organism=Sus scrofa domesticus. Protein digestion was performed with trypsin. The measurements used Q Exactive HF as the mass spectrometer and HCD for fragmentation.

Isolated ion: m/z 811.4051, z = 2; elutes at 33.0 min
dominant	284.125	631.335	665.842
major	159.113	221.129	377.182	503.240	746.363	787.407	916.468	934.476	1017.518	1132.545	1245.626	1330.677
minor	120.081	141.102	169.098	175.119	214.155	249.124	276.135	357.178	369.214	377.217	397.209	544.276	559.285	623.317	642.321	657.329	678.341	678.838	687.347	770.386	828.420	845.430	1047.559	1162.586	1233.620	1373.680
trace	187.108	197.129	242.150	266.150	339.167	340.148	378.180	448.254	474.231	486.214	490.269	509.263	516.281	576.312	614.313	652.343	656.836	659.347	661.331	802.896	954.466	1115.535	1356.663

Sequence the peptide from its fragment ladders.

The precursor's neutral mass is 1620.796 Da, given m/z 811.4051 and charge 2+.

y series, C-terminal end first, starting from the mass of water plus a proton (19.018):
y1 175.119: +156.101 = R
y(n) 503.240: +328.121 = residues left unassigned
y(n) 631.335: +128.095 = K
y(n) 746.363: +115.028 = D
y(n) 845.430: +99.067 = V
y(n) 916.468: +71.038 = A
y(n) 1017.518: +101.050 = T
y(n) 1132.545: +115.027 = D
y(n) 1245.626: +113.081 = L/I
y(n) 1373.680: +128.054 = Q
MH+ minus the last y ion: 248.12 = a gap that fits F + T (order open)

Starting from a proton (1.007), the b series reads from the N-terminus:
b2 249.124: +248.117 = a gap that fits F + T (order open)
b3 377.182: +128.058 = Q
b4 490.269: +113.087 = L/I

Putting the steps together: (248.117 Da)QLDTAVDK(328.121 Da)R. This is not a full sequence. Mass does not tell L from I, so L stands for either.

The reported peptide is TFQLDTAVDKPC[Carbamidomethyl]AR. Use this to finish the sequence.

248.117 = TF (calculated 248.116)
328.121 = PC[Carbamidomethyl]A (calculated 328.121)
Whole peptide: calculated 1620.793 Da, measured 1620.796.

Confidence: confident, 99%
Peak annotations: {"175.119": "y1", "503.240": "y4", "631.335": "y5", "746.363": "y6", "845.430": "y7", "916.468": "y8", "1017.518": "y9", "509.263": "y9++", "1132.545": "y10", "1245.626": "y11", "623.317": "y11++", "1373.680": "y12", "687.347": "y12++", "249.124": "b2", "377.182": "b3", "490.269": "b4", "486.214": "y4-NH3", "614.313": "y5-NH3", "1356.663": "y12-NH3", "678.341": "y12-H2O++", "678.838": "y12-NH3++", "221.129": "a2", "802.896": "precursor-NH3++", "214.155": "internal-QL-CO", "242.150": "internal-QL", "276.135": "internal-FQ", "357.178": "internal-QLD", "120.081": "Imm-F"}